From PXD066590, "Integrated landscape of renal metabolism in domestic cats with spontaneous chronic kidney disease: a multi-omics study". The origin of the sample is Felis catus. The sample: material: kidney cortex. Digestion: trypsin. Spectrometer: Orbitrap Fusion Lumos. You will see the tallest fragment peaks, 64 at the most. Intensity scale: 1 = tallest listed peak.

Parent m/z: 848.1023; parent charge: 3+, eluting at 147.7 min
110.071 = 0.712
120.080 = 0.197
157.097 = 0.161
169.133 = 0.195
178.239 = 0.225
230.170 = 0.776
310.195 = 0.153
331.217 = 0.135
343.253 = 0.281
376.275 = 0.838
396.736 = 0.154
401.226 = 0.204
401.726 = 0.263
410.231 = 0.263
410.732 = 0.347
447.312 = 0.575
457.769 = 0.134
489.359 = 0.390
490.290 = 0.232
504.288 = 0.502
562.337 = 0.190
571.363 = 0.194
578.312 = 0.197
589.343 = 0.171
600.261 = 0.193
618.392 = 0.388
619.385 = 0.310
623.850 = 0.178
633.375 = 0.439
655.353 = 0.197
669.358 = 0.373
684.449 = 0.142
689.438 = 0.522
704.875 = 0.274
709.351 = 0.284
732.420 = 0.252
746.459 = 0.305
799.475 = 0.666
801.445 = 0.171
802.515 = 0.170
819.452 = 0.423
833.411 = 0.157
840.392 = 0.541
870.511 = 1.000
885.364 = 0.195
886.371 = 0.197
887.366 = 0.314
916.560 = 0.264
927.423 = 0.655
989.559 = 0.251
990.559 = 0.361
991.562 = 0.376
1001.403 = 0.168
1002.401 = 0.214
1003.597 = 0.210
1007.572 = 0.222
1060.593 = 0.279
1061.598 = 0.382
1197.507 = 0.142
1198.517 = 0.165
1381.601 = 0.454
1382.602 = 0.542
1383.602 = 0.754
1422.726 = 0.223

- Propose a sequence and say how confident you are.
  (+229.16)-SFNMMSPTGDNSELLAEIK(+229.16), confident

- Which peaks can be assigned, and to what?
  y1 at 376.275; y2 at 489.359; y4 at 689.438; y5 at 802.515; b3 at 578.312; b4 at 709.351; b5 at 840.392; b6 at 927.423; immonium F at 120.080; cleaved tag at 230.170
Likely co-fragmented peptide: (+229.16)-FLQNSLGAVPSPVDC(+57.02)YLC(+57.02)NR, 3+, precursor 847.09. Ions: b4 at 732.420; b5 at 819.452; y6 at 885.364; b7 at 989.559; b8 at 1060.593